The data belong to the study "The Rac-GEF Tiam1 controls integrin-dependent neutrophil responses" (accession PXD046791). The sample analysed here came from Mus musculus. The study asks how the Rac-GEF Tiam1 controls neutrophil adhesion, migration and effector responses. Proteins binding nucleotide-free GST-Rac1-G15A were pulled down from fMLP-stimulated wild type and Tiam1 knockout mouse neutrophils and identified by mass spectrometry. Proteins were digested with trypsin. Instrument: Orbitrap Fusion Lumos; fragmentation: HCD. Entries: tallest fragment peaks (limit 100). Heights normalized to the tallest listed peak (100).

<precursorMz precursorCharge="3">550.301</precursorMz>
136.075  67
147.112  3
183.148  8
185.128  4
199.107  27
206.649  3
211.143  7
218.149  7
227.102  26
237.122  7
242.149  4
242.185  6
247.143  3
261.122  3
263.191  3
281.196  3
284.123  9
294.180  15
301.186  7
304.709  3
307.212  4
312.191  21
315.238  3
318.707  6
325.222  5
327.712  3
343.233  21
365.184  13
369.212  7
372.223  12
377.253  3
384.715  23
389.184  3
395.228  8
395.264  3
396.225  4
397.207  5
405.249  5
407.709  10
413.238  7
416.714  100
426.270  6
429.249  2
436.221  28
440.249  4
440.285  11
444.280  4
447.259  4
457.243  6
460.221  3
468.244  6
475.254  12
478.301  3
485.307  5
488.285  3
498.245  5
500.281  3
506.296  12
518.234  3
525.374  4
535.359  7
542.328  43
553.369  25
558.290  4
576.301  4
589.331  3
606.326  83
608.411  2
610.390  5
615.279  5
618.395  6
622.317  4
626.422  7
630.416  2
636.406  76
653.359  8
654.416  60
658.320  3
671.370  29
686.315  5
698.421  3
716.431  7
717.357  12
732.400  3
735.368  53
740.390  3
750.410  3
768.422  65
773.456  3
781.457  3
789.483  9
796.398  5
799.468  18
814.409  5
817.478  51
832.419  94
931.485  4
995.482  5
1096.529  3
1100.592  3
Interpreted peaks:
147.112	y1
218.149	y2
365.184	y3
436.221	y4
606.326	y6
735.368	y7
832.419	y8
416.714	y8++
995.482	y9
498.245	y9++
1096.529	y10
242.185	b2
343.233	b3
440.285	b4
553.369	b5
654.416	b6
327.712	b6++
817.478	b7
1100.592	b10
301.186	y3-CH4SO
372.223	y4-CH4SO
485.307	y5-CH4SO
542.328	y6-CH4SO
671.370	y7-CH4SO
768.422	y8-CH4SO
384.715	y8-CH4SO++
931.485	y9-CH4SO
325.222	b3-H2O
535.359	b5-H2O
636.406	b6-H2O
318.707	b6-H2O++
799.468	b7-H2O
315.238	a3
525.374	a5
626.422	a6
789.483	a7
183.148	PI-CO internal
185.128	LA internal
199.107	TP internal
211.143	PI internal
227.102	PQ(+0.98) internal
242.149	GLA internal
261.122	YP internal
284.123	PQ(+0.98)G internal
294.180	LTP-H2O internal
312.191	LTP internal
389.184	GLAM(+15.99) internal
397.207	PQ(+0.98)GL internal
413.238	TPIT internal
468.244	PQ(+0.98)GLA internal
475.254	PITY internal
615.279	PQ(+0.98)GLAM(+15.99) internal
136.075	imm. Y
Leading candidate: KLTPITYPQ(+0.98)GLAM(+15.99)AK
Posterior probability: 0.99
Runners-up: n/a
Modified residues: deamidation on Q9 and oxidation on M13
Elemental formula: C75H125N17O22S
Theoretical neutral mass: 1647.8906 Da
Matched intensity: 84%
Bonds covered: 13 of 14
Species: Mus musculus
Precursor neutral mass: 1647.881 Da